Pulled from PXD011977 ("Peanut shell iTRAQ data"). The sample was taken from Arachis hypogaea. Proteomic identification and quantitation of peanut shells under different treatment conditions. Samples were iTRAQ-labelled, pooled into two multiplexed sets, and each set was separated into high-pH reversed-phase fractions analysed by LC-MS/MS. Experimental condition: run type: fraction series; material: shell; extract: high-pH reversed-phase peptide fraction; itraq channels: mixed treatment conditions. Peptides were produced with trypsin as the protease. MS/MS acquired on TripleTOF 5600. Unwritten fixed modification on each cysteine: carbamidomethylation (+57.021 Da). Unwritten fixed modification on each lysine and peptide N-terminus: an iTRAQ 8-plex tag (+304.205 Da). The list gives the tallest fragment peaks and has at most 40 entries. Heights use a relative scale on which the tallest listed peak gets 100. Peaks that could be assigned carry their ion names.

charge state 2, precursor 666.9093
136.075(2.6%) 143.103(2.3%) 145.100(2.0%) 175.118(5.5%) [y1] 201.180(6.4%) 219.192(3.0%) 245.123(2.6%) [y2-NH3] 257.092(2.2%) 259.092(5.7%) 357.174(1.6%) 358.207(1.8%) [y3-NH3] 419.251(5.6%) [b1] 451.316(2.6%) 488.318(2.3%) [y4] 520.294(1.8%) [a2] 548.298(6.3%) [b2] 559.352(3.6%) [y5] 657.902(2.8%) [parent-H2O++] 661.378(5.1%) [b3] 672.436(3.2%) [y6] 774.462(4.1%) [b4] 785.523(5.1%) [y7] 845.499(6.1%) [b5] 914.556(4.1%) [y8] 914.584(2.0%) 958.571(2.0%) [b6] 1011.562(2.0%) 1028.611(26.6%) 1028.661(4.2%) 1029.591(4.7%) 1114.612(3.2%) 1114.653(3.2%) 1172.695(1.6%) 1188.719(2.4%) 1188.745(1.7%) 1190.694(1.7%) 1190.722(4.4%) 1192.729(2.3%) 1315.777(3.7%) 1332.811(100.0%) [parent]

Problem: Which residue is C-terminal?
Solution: It is arginine (R).

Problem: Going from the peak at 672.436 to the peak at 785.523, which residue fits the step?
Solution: It works out to 113.087, which fits leucine or isoleucine (L/I) (residue mass 113.084).

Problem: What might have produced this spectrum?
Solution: NEILALLSR - confident